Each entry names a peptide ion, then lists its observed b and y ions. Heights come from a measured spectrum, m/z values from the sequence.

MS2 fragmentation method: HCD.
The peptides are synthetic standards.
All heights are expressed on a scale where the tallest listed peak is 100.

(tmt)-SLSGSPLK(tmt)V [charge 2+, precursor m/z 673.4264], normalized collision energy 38
317.202;79 = b_1
430.286;54 = b_2
475.344;45 = y_2
517.318;38 = b_3
574.340;36 = b_4
588.428;12 = y_3
614.887;92 = b_8^2
661.372;85 = b_5
685.481;100 = y_4
758.425;5 = b_6
772.513;17 = y_5
829.534;36 = y_6
871.509;26 = b_7
916.567;55 = y_7
1029.651;30 = y_8

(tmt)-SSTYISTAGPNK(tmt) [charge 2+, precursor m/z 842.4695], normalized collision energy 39
317.202;39 = b_1
376.276;47 = y_1
404.234;38 = b_2
490.319;5 = y_2
505.282;76 = b_3
587.371;61 = y_3
644.393;99 = y_4
668.345;100 = b_4
715.430;41 = y_5
781.429;52 = b_5
816.478;25 = y_6
868.461;26 = b_6
903.510;39 = y_7
969.509;14 = b_7
1016.594;14 = y_8
1040.546;11 = b_8
1097.568;11 = b_9
1179.657;4 = y_9

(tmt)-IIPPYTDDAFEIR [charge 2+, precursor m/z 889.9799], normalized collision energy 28
175.119;4 = y_1
288.203;12 = y_2
343.254;40 = b_1
456.338;100 = b_2
553.391;2 = b_3
635.351;17 = y_5
662.314;21 = y_11^2
718.856;2 = y_12^2
750.378;10 = y_6
813.507;1 = b_5
1029.582;4 = b_7
1144.609;5 = b_8
1226.569;3 = y_10
1323.622;37 = y_11
1436.706;6 = y_12
1491.757;2 = b_11

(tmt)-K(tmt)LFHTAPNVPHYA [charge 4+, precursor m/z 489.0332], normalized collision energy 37
253.118;10 = y_2
294.218;6 = b_1^2
328.885;19 = b_4^3
350.760;25 = b_2^2
362.567;16 = b_5^3
386.246;6 = b_6^3
390.177;12 = y_3
399.201;7 = y_7^2
418.597;1 = b_7^3
424.294;100 = b_3^2
456.612;10 = b_8^3
487.230;31 = y_4
489.634;2 = b_9^3
492.823;44 = b_4^2
543.347;15 = b_5^2
578.866;23 = b_6^2
586.298;3 = y_5
587.428;3 = b_1
684.414;13 = b_8^2
700.341;3 = y_6
700.512;2 = b_2
733.948;3 = b_9^2
797.394;6 = y_7
847.581;3 = b_3

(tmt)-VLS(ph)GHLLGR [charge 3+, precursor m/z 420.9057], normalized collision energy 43
175.119;61 = y_1
232.140;33 = y_2
298.187;7 = y_5^2
329.239;63 = b_1
345.224;100 = y_3
442.323;13 = b_2
458.309;89 = y_4
595.367;5 = y_5

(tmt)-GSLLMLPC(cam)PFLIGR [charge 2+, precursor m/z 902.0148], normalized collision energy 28
175.119;10 = y_1
232.140;9 = y_2
287.192;8 = b_1
345.224;8 = y_3
374.224;14 = b_2
487.308;27 = b_3
600.392;46 = b_4
702.430;8 = y_6
731.432;60 = b_5
844.516;100 = b_6
959.513;93 = y_8
1072.597;31 = y_9
1101.600;14 = b_8
1203.638;36 = y_10
1316.722;20 = y_11
1516.838;6 = y_13

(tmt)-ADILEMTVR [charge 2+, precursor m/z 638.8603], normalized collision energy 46
175.119;57 = y_1
274.187;8 = y_2
301.207;12 = b_1
375.235;4 = y_3
416.234;100 = b_2
506.276;18 = y_4
529.318;62 = b_3
635.318;3 = y_5
642.402;42 = b_4
748.402;4 = y_6
771.445;48 = b_5
861.486;18 = y_7
902.485;5 = b_6
976.513;4 = y_8

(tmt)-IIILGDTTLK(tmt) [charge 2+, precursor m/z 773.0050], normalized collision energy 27
343.254;85 = b_1
376.276;43 = y_1
456.338;82 = b_2
489.360;15 = y_2
569.422;82 = b_3
590.407;15 = y_3
682.506;77 = b_4
691.455;78 = y_4
739.528;17 = b_5
806.482;17 = y_5
854.555;63 = b_6
863.504;100 = y_6
955.603;9 = b_7
976.588;71 = y_7
1056.650;10 = b_8
1089.672;60 = y_8
1169.734;14 = b_9
1202.756;71 = y_9

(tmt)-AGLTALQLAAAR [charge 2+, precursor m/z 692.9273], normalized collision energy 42
175.119;90 = y_1
246.156;10 = y_2
301.207;38 = b_1
317.193;13 = y_3
358.229;45 = b_2
388.230;16 = y_4
471.313;29 = b_3
501.314;10 = y_5
572.361;37 = b_4
629.373;11 = y_6
643.398;100 = b_5
742.457;9 = y_7
756.482;40 = b_6
813.494;13 = y_8
884.540;39 = b_7
914.542;17 = y_9
997.624;8 = b_8
1027.626;4 = y_10
1068.661;6 = b_9
1084.647;19 = y_11
1139.699;2 = b_10
1210.736;6 = b_11